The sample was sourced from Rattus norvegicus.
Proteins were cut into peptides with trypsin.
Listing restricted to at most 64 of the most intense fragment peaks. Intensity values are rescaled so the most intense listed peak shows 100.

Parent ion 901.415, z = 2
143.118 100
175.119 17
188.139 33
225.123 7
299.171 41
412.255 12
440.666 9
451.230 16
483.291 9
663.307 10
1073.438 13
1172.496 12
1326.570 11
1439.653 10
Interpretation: [+57.0215]-LQLAM[+15.9949]VC[+57.0215]YSPDFER
Conf.: favoured, 70%
Other possibilities: something unlisted (outside chance, 30%)
Matched peaks: 143.118 a1, 299.171 b2, 175.119 y1, 451.230 y3, 1073.438 y8, 1172.496 y9, 412.255 b3, 1326.570 y11-CH4SO, 663.307 y5, 1439.653 y12-CH4SO, 483.291 b4